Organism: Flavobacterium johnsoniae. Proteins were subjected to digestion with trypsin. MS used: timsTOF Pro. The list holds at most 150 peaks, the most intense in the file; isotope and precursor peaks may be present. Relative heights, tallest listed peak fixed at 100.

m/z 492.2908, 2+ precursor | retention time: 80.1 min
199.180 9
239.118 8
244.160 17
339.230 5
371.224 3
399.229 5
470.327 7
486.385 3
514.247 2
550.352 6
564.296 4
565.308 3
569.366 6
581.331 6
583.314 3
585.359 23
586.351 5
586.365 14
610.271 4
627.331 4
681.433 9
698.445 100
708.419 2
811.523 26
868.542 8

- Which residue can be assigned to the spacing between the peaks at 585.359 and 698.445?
  With a residue mass of 113.084, leucine or isoleucine (L/I) matches the gap of 113.086.

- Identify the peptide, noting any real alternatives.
  N[+0.9840]GLLDLLPK
Confidence: secure

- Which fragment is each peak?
  244.160: y2, 371.224: a4, 399.229: b4, 470.327: y4, 514.247: b5, 585.359: y5, 586.365: y5 iso1, 627.331: b6, 698.445: y6, 811.523: y7, 868.542: y8

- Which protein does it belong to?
  Hydrogenase expression/formation protein HypD (Fjoh_3912, A5FCZ4), residues 44 to 52.

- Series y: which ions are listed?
  y2, y4, y5, y6, y7 and y8.

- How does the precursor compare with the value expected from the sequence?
  The expected m/z is 492.2922, making the error -2.9 ppm.